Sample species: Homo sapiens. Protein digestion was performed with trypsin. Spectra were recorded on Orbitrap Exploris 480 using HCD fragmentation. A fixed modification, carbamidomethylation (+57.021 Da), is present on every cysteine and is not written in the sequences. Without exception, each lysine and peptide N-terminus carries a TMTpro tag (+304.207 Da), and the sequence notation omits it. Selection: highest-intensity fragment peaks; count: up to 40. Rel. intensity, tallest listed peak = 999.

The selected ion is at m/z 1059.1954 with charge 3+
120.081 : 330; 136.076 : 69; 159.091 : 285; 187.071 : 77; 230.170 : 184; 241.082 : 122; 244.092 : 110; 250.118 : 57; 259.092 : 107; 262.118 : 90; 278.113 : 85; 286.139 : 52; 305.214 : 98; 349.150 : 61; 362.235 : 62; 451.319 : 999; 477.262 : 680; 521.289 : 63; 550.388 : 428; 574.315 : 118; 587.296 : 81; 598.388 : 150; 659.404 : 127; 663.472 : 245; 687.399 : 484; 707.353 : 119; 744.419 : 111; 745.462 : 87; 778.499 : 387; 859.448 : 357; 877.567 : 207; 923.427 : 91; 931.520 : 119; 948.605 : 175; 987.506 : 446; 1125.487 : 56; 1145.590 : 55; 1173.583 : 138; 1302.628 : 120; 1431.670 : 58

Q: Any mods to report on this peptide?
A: Negative.

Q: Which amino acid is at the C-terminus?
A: Lysine (K).

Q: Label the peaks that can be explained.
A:
mz,ion
451.319,y1
477.262,b2
687.399,b4
987.506,b7
550.388,y2
778.499,y4
859.448,b6
120.081,immonium F
159.091,immonium W
663.472,y3
877.567,y5
948.605,y6
1173.583,b8
659.404,a4
241.082,internal EE-H2O
1302.628,b9
574.315,b3
744.419,b5
244.092,internal DQ
259.092,internal EE
305.214,tag ion
262.118,internal FN
278.113,internal NY
187.071,internal EG
136.076,immonium Y
362.235,b1
349.150,internal NYA
1431.670,b10
250.118,internal NY-CO
1145.590,a8
286.139,internal IGD

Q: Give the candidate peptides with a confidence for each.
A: GDPIGDQWEEEEGGFNYAVDLVK
Est. probability: 99%
Likely co-fragmented peptide: TDADSESDNSDNNTIFVQGLGEGVSTDQVGEFFK, charge 4, m/z 1058.51; its peaks: b2 521.289, y2 598.388, b4 707.353, b6 923.427, y5 931.520, b8 1125.487